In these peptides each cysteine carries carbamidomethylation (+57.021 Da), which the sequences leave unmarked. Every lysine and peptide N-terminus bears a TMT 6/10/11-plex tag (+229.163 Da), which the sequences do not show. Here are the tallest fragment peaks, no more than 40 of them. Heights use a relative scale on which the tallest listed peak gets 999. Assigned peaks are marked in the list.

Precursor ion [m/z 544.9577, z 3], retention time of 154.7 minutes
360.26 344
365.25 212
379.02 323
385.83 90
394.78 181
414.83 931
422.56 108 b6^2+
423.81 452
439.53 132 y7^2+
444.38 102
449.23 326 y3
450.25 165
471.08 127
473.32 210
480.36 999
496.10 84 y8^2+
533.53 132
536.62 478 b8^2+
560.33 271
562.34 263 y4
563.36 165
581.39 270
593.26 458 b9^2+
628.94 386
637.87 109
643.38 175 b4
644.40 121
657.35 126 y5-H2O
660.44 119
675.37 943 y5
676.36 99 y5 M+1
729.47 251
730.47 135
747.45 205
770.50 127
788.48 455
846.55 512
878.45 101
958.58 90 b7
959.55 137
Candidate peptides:
1) AQDVISDLLCNR (confidence 0.75)
Precursor neutral mass: 1631.851 Da

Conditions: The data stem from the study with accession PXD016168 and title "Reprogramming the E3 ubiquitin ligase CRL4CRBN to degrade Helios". The biological source of the sample is Homo sapiens. Proteolytic enzyme: trypsin. Run on Orbitrap Fusion Lumos, fragmented with CID. MS2 resolution: low (0.5 m/z tolerance).